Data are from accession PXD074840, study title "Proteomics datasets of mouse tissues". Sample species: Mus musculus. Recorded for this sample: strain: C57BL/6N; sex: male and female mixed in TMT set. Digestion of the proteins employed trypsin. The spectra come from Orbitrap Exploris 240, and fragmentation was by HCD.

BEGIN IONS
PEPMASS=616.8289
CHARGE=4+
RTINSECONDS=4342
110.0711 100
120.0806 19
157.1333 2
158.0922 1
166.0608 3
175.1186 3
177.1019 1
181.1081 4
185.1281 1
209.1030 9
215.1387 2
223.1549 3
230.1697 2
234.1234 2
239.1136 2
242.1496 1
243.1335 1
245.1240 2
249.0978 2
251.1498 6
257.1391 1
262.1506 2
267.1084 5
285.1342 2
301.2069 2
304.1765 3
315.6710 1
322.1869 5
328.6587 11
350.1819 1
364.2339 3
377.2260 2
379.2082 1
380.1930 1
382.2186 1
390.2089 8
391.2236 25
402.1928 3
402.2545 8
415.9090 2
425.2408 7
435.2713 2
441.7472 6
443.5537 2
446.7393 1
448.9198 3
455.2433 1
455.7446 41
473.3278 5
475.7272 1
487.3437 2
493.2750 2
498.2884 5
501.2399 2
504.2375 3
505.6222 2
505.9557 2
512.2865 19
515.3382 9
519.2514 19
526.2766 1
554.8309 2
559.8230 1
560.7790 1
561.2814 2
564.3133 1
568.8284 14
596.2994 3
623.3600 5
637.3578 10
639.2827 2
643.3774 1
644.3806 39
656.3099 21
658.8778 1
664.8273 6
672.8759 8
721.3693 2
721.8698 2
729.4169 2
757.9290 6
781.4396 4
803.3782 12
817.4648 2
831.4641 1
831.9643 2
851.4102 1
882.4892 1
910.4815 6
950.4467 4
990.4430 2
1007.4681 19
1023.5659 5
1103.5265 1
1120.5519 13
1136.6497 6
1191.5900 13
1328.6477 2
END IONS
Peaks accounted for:
- y(1), 175.1186
- y(2), 262.1506
- y(3), 390.2089
- y(4), 519.2514
- y(5), 656.3099
- y(5)^2, 328.6587
- y(6), 803.3782
- y(6)^2, 402.1928
- y(7), 950.4467
- y(7)^2, 475.7272
- y(8), 1007.4681
- y(8)^2, 504.2375
- y(9), 1120.5519
- y(9)^2, 560.7790
- y(10), 1191.5900
- y(10)^2, 596.2994
- y(11), 1328.6477
- y(11)^2, 664.8273
- y(11)^3, 443.5537
- y(12)^2, 721.3693
- b(1), 301.2069
- b(2), 402.2545
- b(3), 515.3382
- b(4), 644.3806
- b(5), 781.4396
- b(5)^2, 391.2236
- b(6), 910.4815
- b(6)^2, 455.7446
- b(7), 1023.5659
- b(7)^2, 512.2865
- b(8), 1136.6497
- b(8)^2, 568.8284
- b(9)^2, 637.3578
- b(9)^3, 425.2408
- b(10)^2, 672.8759
- b(10)^3, 448.9198
- b(11)^2, 729.4169
- b(12)^2, 757.9290
- b(12)^3, 505.6222
- b(13)^2, 831.4641
- y(1)-NH3, 158.0922
- y(2)-NH3, 245.1240
- y(4)-H2O, 501.2399
- y(5)-NH3, 639.2827
- y(8)-NH3, 990.4430
- y(9)-NH3, 1103.5265
- b(5)-H2O^2, 382.2186
- b(6)-H2O^2, 446.7393
- b(8)-H2O^2, 559.8230
- a(3), 487.3437
- a(6), 882.4892
- int AL-CO, 157.1333
- int HA-CO, 181.1081
- int AL, 185.1281
- int HA, 209.1030
- int TI, 215.1387
- int LH-CO, 223.1549
- int EH-CO, 239.1136
- int ALG, 242.1496
- int IE, 243.1335
- int EH-H2O, 249.0978
- int LH, 251.1498
- int FH-CO, 257.1391
- int EH, 267.1084
- int FH, 285.1342
- int LHA, 322.1869
- int ILH, 364.2339
- int HALG, 379.2082
- int IEH, 380.1930
- int ILHA, 435.2713
- int HEIL, 493.2750
- imm. H, 110.0711
- imm. F, 120.0806
- tag ion, 230.1697
- b(12)^3 13C, 505.9557
- y(9)^2 13C, 561.2814
- y(12)^2 13C, 721.8698
- b(13)^2 13C, 831.9643
Candidates:
  [+229.1629]-ATIEHEILHALGFFHEQSR 0.99
Modifications: a TMT 6/10/11-plex tag on the N-terminus
Formula: C109[13C]4H171N30[15N]O31
Error: +0.1 ppm
Explained intensity: 92%
Bond coverage: 18 of 18
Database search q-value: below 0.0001
Protein match: Meprin A subunit alpha (Mep1a, P28825)
Residues: 150-168
Organism: Mus musculus